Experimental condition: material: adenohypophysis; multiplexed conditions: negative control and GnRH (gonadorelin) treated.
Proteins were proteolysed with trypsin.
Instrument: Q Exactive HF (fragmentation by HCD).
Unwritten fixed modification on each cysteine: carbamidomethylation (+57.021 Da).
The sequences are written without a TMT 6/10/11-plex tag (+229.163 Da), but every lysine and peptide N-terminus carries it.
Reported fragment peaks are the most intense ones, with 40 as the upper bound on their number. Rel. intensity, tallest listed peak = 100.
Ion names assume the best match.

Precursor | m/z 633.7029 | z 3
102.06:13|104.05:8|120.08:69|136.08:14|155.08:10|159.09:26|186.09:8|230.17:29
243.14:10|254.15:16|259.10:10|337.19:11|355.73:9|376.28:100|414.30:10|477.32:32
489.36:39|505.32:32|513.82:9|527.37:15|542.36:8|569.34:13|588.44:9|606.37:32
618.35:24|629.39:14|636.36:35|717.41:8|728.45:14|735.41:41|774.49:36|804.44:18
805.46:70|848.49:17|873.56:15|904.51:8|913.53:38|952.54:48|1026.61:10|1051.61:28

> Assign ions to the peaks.
376.28  y1 +K
477.32  y2 +T
606.37  y3 +E
735.41  y4 +E
848.49  y5 +I
414.30  b2 +LA
527.37  b3 +L
805.46  b5 +YD
952.54  b6 +F
1051.61  b7 +V
717.41  y4-H2O
243.14  int IE
259.10  int EE
102.06  immonium E
120.08  immonium F
136.08  immonium Y
230.17  intact tag

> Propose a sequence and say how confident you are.
LALYDFVIEETK - high
Apparently also in the isolation window: ALQSVGQIVGEVLK, 3+, precursor 633.73. Ions: y2 489.36, b4 629.39, b5 728.45, y5 774.49, y6 873.56, b7 913.53, b8 1026.61